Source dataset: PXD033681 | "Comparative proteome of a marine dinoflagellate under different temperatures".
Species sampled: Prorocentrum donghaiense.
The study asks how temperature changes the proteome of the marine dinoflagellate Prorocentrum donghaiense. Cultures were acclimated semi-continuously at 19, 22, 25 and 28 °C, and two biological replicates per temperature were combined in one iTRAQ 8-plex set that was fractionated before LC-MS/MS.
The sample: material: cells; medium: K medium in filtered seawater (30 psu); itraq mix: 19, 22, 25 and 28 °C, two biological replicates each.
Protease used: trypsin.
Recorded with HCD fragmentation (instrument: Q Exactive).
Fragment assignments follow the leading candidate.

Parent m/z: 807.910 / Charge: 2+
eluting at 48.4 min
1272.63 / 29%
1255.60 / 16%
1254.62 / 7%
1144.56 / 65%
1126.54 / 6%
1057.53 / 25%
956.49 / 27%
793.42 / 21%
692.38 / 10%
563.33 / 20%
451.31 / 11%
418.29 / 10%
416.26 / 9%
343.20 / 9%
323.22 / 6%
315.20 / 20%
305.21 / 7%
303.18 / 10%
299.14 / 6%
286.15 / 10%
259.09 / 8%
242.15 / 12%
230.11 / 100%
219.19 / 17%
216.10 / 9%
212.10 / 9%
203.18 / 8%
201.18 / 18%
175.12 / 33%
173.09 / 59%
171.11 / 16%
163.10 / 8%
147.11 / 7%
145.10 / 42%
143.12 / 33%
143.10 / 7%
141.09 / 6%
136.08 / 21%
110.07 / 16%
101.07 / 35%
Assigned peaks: y1 175.12, y2 303.18, y3 416.26, y4 563.33, y5 692.38, y6 793.42, y7 956.49, y8 1057.53, y9 1144.56, y10 1272.63, b2 173.09, b3 230.11, b4 343.20, y2-NH3 286.15, y9-H2O 1126.54, y10-H2O 1254.62, y10-NH3 1255.60, b3-H2O 212.10, a2 145.10, a4 315.20, internal-GL-CO 143.12, internal-GL 171.11, internal-QS 216.10, internal-LQ 242.15, imm Q 101.07, imm Y 136.08
Proposed peptide: TAGLQSTYTEFLQR 99%
Backbone bonds with an ion: 12 of 13
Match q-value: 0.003
Measured neutral mass: 1613.805 Da
Order taken from the database: T1-A2